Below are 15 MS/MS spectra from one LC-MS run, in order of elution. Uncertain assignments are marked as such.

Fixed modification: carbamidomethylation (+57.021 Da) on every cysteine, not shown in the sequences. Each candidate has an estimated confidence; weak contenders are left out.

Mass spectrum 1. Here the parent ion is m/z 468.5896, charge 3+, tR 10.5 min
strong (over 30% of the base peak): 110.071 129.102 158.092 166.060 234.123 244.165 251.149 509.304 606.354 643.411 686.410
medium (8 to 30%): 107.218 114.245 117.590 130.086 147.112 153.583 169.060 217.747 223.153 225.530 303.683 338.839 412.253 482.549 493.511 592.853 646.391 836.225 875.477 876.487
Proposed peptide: NANTKPTAPPPAPK - fairly high
Chemical formula: C62H102N18O19
Backbone bonds with an ion: 5 of 13
Protein match: Uncharacterized protein (NITMOv2_1068, A0A0K2G9G8)
Position in protein: 60-73
Organism: Nitrospira moscoviensis
Residues the ladder does not order: N1-A8, P11-A12
Assigned peaks:
  129.102 y1-H2O
  130.086 y1-NH3
  147.112 y1
  158.092 a2
  169.060 b2-NH3
  244.165 y2
  303.683 y6^2
  412.253 y4
  509.304 y5
  606.354 y6

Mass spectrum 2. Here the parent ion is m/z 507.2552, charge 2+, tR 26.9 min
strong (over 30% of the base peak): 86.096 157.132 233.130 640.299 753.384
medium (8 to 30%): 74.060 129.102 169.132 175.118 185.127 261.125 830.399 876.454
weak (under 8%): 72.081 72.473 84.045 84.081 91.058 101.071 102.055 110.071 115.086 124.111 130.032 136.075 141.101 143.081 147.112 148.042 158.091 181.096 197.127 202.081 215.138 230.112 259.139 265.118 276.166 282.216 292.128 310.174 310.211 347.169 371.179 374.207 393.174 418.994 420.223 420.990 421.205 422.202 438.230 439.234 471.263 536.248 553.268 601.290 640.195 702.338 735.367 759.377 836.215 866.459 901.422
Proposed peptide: M(+15.99)IISNYTR - high
Chemical formula: C43H72N12O14S
Backbone bonds with an ion: 6 of 7
Protein match: Lon protease (lon, A0A0K2GGH6)
Position in protein: 543-550
Organism: Nitrospira moscoviensis
Residues the ladder does not order: N5-Y6
Assigned peaks:
  74.060 T immonium
  86.096 L/I immonium
  136.075 Y immonium
  158.091 y1-NH3
  175.118 y1
  197.127 b2-CH4SO
  202.081 int SN
  233.130 a2
  259.139 y2-NH3
  261.125 b2
  265.118 int YT
  276.166 y2
  310.211 b3-CH4SO
  374.207 b3
  422.202 y3-NH3
  553.268 y4
  640.299 y5
  735.367 y6-H2O
  753.384 y6
  866.459 y7

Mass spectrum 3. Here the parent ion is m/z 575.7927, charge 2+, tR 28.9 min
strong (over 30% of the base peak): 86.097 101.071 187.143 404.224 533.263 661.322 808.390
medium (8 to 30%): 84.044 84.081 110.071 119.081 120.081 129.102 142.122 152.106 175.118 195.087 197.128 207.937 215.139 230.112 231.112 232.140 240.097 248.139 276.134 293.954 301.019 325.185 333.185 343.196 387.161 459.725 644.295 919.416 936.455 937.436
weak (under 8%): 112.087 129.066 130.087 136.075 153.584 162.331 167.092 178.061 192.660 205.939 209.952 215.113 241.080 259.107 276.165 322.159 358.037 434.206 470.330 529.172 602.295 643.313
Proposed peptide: LTQFQEATGR - high
Chemical formula: C49H79N15O17
Backbone bonds with an ion: 8 of 9
Protein match: Carboxy-terminal-processing protease (ctpA, A0A0K2GG72)
Position in protein: 205-214
Organism: Nitrospira moscoviensis
Residues the ladder does not order: L1-T2
Assigned peaks:
  84.044 E-H2O immonium
  86.097 L/I immonium
  101.071 Q immonium
  112.087 R-NH3 immonium
  120.081 F immonium
  175.118 y1
  187.143 a2
  197.128 b2-H2O
  215.113 y2-NH3
  215.139 b2
  230.112 int TQ
  232.140 y2
  248.139 int QF-CO
  276.134 int QF
  322.159 y6-H2O^2
  325.185 b3-H2O
  333.185 y3
  343.196 b3
  404.224 y4
  459.725 y8-H2O^2
  533.263 y5
  643.313 y6-H2O
  644.295 y6-NH3
  661.322 y6
  808.390 y7
  919.416 y8-NH3
  936.455 y8

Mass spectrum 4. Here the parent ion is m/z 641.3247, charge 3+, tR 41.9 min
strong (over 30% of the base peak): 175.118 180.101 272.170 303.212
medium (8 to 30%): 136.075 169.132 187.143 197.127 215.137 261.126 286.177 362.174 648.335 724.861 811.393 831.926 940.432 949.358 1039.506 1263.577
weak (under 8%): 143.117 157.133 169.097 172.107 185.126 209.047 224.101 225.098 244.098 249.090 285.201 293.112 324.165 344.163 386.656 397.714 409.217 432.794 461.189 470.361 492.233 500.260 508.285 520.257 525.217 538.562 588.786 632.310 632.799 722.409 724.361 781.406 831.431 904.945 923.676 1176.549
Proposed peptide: IM(+15.99)TIAISHVEYETDKR - high
Chemical formula: C83H136N22O28S
Backbone bonds with an ion: 12 of 15
Protein match: Elongation factor Tu (tufB, A0A0K2G9S8)
Position in protein: 65-80
Organism: Nitrospira moscoviensis
Residues the ladder does not order: A5-I6, E12-D14
Assigned peaks:
  136.075 Y immonium
  157.133 int IA-CO
  175.118 y1
  185.126 int IA
  187.143 int TI-CO
  197.127 b2-CH4SO
  215.137 int TI
  225.098 int SH
  249.090 int M(+15.99)T
  261.126 b2
  285.201 y2-H2O
  286.177 int TIA
  293.112 int EY
  303.212 y2
  324.165 int SHV
  344.163 b3-H2O
  362.174 b3
  409.217 int AISH
  520.257 y8^2
  588.786 y9^2
  632.310 y10^2
  648.335 y5
  724.361 y12^2
  724.861 y12^2 M+1
  811.393 y6
  831.431 y14^2
  831.926 y14^2 M+1
  904.945 y15^2
  940.432 y7
  1039.506 y8
  1176.549 y9
  1263.577 y10

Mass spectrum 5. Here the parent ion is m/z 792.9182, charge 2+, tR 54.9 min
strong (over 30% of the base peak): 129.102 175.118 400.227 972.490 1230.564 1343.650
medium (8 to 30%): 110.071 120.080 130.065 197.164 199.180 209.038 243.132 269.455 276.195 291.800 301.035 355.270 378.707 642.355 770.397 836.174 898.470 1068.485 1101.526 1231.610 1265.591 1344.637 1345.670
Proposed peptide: KILEEAMQLEPGAR - high
Chemical formula: C68H117N19O22S
Backbone bonds with an ion: 8 of 13
Protein match: Addiction module antitoxin RelB (NITMOv2_1884, A0A0K2GBQ8)
Position in protein: 7-20
Organism: Nitrospira moscoviensis
Residues the ladder does not order: K1-I2, A6-M7, L9-E10, P11-A13
Assigned peaks:
  175.118 y1
  355.270 b3
  400.227 y4
  642.355 y6
  770.397 y7
  972.490 y9
  1101.526 y10
  1230.564 y11
  1343.650 y12

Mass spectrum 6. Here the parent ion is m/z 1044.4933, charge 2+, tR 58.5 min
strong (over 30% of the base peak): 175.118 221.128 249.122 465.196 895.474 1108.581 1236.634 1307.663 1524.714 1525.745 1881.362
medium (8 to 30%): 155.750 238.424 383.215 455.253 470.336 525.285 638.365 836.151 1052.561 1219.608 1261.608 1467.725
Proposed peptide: TFTDVGCAQGGVAGEIAAAHR - high
Chemical formula: C87H138N28O30S
Backbone bonds with an ion: 12 of 20
Protein match: Tetracenomycin polyketide synthesis 8-O-methyl transferase TcmO (tcmO, A0A0K2GC41)
Position in protein: 172-192
Organism: Nitrospira moscoviensis
Residues the ladder does not order: T1-F2, T3-D4, G10-V12, A13-E15, A19-H20
Assigned peaks:
  175.118 y1
  221.128 a2
  249.122 b2
  383.215 y3
  465.196 b4
  525.285 y5
  638.365 y6
  895.474 y9
  1108.581 y12
  1219.608 y13-NH3
  1236.634 y13
  1307.663 y14
  1467.725 y15
  1524.714 y16

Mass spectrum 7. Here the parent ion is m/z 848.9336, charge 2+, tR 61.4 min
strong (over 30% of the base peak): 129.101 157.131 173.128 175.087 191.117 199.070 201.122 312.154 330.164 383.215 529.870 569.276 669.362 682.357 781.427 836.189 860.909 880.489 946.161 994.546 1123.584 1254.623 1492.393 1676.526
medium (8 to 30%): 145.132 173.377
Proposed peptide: ESILMENVVIGEHAR - high
Chemical formula: C72H121N21O24S
Backbone bonds with an ion: 9 of 14
Protein match: Glucose-1-phosphate adenylyltransferase (glgC1, A0A0K2GD78)
Position in protein: 345-359
Organism: Nitrospira moscoviensis
Residues the ladder does not order: E1-I3, G11-E12, H13-R15
Assigned peaks:
  173.128 int SI-CO
  199.070 b2-H2O
  201.122 int SI
  312.154 b3-H2O
  330.164 b3
  383.215 y3
  569.276 y5
  682.357 y6
  781.427 y7
  880.489 y8
  994.546 y9
  1123.584 y10
  1254.623 y11

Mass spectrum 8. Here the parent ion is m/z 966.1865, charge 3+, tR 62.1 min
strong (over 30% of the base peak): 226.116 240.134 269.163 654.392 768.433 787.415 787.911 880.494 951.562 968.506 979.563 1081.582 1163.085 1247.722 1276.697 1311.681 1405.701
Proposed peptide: KADRPAVAAVPAGAPAAAETIAENPTPAIR - low
Assigned peaks:
  226.116 int PAG
  240.134 int APA
  654.392 y6
  768.433 y7
  880.494 b9
  951.562 a10
  968.506 y9
  979.563 b10
  1081.582 y10
  1311.681 y12

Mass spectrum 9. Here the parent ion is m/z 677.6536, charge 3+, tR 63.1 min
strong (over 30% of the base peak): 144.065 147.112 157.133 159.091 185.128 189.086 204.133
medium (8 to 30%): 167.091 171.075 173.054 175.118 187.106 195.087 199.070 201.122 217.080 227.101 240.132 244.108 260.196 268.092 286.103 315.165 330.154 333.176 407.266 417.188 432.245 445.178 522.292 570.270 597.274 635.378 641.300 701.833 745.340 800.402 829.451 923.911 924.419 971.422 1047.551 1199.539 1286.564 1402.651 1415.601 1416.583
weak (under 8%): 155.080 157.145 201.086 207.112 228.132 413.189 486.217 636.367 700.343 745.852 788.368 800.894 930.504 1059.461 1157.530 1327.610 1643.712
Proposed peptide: ALGGGWSPEMDRVQDVEKG - fairly high
Chemical formula: C86H135N25O30S
Backbone bonds with an ion: 8 of 18
Protein match: RND efflux system, outer membrane factor lipoprotein (ttgC, A0A0K2G6B8)
Position in protein: 460-478
Organism: Nitrospira moscoviensis
Residues the ladder does not order: A1-L2, G4-W6, P8-D11, R12-D15, K18-G19
Assigned peaks:
  157.133 a2
  159.091 W immonium
  167.091 y3^2
  185.128 b2
  187.106 y2-NH3
  204.133 y2
  228.132 int LGG
  315.165 y3-H2O
  333.176 y3
  432.245 y4
  597.274 y16^3
  701.833 y12^2
  745.340 y13^2
  923.911 y17^2
  924.419 y17^2 M+1
  930.504 y8
  1402.651 y12

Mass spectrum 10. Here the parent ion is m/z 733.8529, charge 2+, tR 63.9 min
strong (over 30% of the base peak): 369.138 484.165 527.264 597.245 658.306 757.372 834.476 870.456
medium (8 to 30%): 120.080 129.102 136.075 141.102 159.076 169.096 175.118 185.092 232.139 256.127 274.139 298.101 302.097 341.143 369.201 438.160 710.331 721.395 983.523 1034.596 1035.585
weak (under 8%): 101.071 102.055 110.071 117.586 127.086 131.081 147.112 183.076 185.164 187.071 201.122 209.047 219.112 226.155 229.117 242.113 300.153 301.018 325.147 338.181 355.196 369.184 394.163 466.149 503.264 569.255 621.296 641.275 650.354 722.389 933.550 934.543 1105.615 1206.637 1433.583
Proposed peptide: (-17.03)-QADADLLVMGTHGR - high
Chemical formula: C61H99N19O21S
Backbone bonds with an ion: 11 of 13
Protein match: Putative Universal stress protein (NITMOv2_3828, A0A0K2GHW2)
Position in protein: 255-268
Organism: Nitrospira moscoviensis
Residues the ladder does not order: Q1-A2, G10-T11
Assigned peaks:
  101.071 Q immonium
  110.071 H immonium
  131.081 int GT-CO
  159.076 int GT
  175.118 y1
  183.076 b2
  187.071 int AD
  201.122 int DL-CO
  229.117 int DL
  232.139 y2
  298.101 b3
  300.153 int ADL
  302.097 int DAD
  341.143 a4
  369.138 b4
  369.201 y3
  466.149 b5-H2O
  484.165 b5
  527.264 y5
  569.255 a6
  597.245 b6
  641.275 y6-NH3
  658.306 y6
  710.331 b7
  757.372 y7
  870.456 y8

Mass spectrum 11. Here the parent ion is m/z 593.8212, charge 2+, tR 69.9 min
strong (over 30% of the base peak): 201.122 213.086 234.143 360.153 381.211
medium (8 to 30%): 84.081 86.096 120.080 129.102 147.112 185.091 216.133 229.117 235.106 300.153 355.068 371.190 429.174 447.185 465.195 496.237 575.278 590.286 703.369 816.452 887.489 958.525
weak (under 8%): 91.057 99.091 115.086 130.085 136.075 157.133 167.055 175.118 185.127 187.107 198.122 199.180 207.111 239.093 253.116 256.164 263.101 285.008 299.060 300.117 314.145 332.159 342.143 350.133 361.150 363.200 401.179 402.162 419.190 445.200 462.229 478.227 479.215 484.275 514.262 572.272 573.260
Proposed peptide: DLAALIQTGER - high
Chemical formula: C50H87N15O18
Backbone bonds with an ion: 7 of 10
Protein match: UDP-glucose 6-dehydrogenase (udg, A0A0K2GIT0)
Position in protein: 267-277
Organism: Nitrospira moscoviensis
Residues the ladder does not order: D1-L2, T8-E10
Assigned peaks:
  86.096 L/I immonium
  175.118 y1
  201.122 a2
  229.117 b2
  256.164 int LAA
  300.153 b3
  371.190 b4
  445.200 y4-NH3
  462.229 y4
  484.275 b5
  572.272 y5-H2O
  573.260 y5-NH3
  590.286 y5
  703.369 y6
  816.452 y7
  887.489 y8
  958.525 y9

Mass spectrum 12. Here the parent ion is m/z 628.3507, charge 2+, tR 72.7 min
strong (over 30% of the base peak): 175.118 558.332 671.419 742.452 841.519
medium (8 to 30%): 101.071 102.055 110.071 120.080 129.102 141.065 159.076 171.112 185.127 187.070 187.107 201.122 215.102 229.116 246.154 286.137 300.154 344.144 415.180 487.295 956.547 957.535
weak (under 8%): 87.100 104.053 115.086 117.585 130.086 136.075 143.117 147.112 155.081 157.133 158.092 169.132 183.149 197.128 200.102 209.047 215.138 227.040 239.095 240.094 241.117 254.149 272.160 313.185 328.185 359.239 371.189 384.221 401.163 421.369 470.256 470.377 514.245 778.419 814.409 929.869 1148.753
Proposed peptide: ADLDVALAQIAR - high
Chemical formula: C54H94N16O18
Backbone bonds with an ion: 10 of 11
Protein match: Putative RND efflux system, membrane fusion protein (NITMOv2_0021, A0A0K2G6B4)
Position in protein: 149-160
Organism: Nitrospira moscoviensis
Residues the ladder does not order: A1-D2
Assigned peaks:
  101.071 Q immonium
  143.117 int VA-CO
  157.133 int AL-CO
  158.092 y1-NH3
  159.076 a2
  171.112 int VA
  175.118 y1
  185.127 int AL
  187.070 b2
  187.107 int DV-CO
  200.102 int AQ
  201.122 int DL-CO
  215.102 int DV
  229.116 int DL
  246.154 y2
  272.160 a3
  286.137 int DVA
  300.154 b3
  313.185 int LAQ
  328.185 int LDV
  344.144 int DLD
  359.239 y3
  384.221 int ALAQ
  415.180 b4
  487.295 y4
  514.245 b5
  558.332 y5
  671.419 y6
  742.452 y7
  841.519 y8
  956.547 y9

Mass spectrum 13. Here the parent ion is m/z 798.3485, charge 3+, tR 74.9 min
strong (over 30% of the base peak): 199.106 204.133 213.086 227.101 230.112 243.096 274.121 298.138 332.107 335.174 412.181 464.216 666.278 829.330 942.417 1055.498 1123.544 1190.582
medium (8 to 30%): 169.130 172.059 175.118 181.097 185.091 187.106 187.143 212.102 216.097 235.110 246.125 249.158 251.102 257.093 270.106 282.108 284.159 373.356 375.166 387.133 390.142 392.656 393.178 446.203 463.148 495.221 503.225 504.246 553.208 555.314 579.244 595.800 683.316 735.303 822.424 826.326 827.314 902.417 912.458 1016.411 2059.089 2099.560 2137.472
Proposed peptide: LCTQYCPEANTILYSDEMGK - high
Chemical formula: C101H157N25O36S3
Backbone bonds with an ion: 12 of 19
Protein match: 2-oxoglutarate:ferredoxin oxidoreductase, epsilon subunit (forE, A0A0K2G817)
Position in protein: 19-38
Organism: Nitrospira moscoviensis
Residues the ladder does not order: L1-C2, Y5-C6, P7-T11, G19-K20
Assigned peaks:
  187.106 y2-NH3
  204.133 y2
  246.125 a2
  274.121 b2
  298.138 int PEA
  332.107 int SDE
  335.174 y3
  375.166 b3
  387.133 int CPE
  390.142 int CTQ
  393.178 int TQY
  412.181 int PEAN
  446.203 y4-H2O
  463.148 int SDEM
  464.216 y4
  503.225 b4
  553.208 int CTQY
  579.244 y5
  666.278 y6
  826.326 b6
  829.330 y7
  942.417 y8
  1055.498 y9

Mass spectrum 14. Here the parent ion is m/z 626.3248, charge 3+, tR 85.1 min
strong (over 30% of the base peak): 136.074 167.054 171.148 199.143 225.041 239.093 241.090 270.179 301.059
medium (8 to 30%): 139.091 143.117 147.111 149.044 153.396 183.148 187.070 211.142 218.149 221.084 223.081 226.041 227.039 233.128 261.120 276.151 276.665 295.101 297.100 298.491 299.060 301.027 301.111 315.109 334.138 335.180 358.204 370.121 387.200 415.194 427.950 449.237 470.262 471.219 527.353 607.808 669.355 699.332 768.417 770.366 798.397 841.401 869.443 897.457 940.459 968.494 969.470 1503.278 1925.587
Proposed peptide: EGFVVLPYTNDDPIVAK - fairly high
Chemical formula: C87H133N19O27
Backbone bonds with an ion: 5 of 16
Protein match: Thiazole synthase (thiG, A0A0K2GH65)
Position in protein: 127-143
Organism: Nitrospira moscoviensis
Residues the ladder does not order: E1-G2, V4-D12, P13-V15
Assigned peaks:
  136.074 Y immonium
  147.111 y1
  187.070 b2
  218.149 y2
  334.138 b3
  415.194 b4-H2O
  527.353 y5
  607.808 y11-H2O^2

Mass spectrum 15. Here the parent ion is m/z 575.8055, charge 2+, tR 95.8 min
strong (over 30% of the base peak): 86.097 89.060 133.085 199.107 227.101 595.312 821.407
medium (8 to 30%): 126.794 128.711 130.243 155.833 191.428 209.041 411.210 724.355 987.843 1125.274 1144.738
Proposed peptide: LVVDLSADYR - low
Assigned peaks:
  86.097 L/I immonium
  724.355 y6

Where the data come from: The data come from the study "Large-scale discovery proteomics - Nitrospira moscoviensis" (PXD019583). Sampled organism(s): Nitrospira moscoviensis. Recorded for this sample: run type: fraction series; strain: M-1; genome: NZ_CP011801.1; material: cells; medium: NOB mineral salts medium with nitrite; setting: membrane bioreactor, steady state; extract: soluble protein fraction, high pH reversed-phase fractionated; fraction: high pH fraction 4. The proteins had been digested by trypsin. The measurements were made on Q Exactive.